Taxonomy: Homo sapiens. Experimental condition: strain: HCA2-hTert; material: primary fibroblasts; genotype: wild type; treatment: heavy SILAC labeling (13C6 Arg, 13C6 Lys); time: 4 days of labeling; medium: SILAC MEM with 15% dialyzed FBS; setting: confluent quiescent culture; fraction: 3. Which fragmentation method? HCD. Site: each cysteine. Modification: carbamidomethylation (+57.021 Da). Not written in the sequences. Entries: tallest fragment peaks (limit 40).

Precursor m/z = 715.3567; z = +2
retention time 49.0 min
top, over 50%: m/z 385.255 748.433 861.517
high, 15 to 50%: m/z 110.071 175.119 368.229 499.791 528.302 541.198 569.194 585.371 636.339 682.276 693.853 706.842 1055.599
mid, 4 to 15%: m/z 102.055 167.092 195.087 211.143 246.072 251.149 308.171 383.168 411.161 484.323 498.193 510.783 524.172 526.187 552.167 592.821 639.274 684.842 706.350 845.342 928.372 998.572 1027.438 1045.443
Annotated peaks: y1 (175.119), y3 (385.255), y4 (484.323), y5 (585.371), y6 (748.433), y7 (861.517), y8 (998.572), y8^2+ (499.791), y9 (1055.599), y9^2+ (528.302), y10^2+ (592.821), y11^2+ (636.339), b2 (246.072), b5 (569.194), b6 (682.276), b7 (845.342), y3-17 (368.229), b8-18 (928.372), b9-18 (1027.438), a5 (541.198), precursor-18^2+ (706.350), precursor-17^2+ (706.842), GH-28 internal (167.092), GH internal (195.087), PI internal (211.143), HL internal (251.149), GHL internal (308.171), SEGH internal (411.161), immonium E (102.055), immonium H (110.071)
Possible peptides: {"(carb)-DSEGHLYTVPIR": "confident, 99%"}
Cleavages seen: 10 of 11
From protein: Caveolin-1 (CAV1, Q03135)
Organism: Homo sapiens